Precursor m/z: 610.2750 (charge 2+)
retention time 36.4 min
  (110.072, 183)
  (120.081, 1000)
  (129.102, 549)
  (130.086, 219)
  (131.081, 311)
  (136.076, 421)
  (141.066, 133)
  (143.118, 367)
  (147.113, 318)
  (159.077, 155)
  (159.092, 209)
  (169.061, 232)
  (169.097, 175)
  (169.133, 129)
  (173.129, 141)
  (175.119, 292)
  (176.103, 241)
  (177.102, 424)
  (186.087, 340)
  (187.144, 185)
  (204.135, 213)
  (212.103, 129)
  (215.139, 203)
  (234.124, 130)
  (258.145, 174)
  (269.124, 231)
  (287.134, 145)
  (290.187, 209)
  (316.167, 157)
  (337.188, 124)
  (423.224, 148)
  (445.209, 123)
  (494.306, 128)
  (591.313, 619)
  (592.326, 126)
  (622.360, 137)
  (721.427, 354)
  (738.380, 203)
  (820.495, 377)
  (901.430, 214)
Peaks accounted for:
* 147.113 = y(1)
* 423.224 = y(3)
* 591.313 = y(5)
* 738.380 = y(6)
* 159.077 = b(1)
* 129.102 = y(1)-H2O
* 130.086 = y(1)-NH3
* 258.145 = y(2)-H2O
* 131.081 = a(1)
* 316.167 = FPA internal
* 445.209 = PAFE internal
* 120.081 = imm F
* 136.076 = imm Y
Top candidate: [Carbamidomethyl]-TC[Carbamidomethyl]YFPAFEK
Estimated probability: 0.85
Mods: carbamidomethylation on the N-terminus and carbamidomethylation on C2
Formula: C57H78N12O16S
Theoretical neutral mass: 1218.5379 Da
Matched intensity: 43%
Protein match: Glutathione S-transferase (LOC100069318, A0A9L0RCJ2)
Taxon: Equus caballus
Precursor neutral mass: 1218.535 Da

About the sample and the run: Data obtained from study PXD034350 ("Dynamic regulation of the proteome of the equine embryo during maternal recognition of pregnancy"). Organism: Equus caballus. Conditions of this sample: material: embryo (conceptus). The proteins had been digested by trypsin. Acquisition: HCD on Q Exactive HF.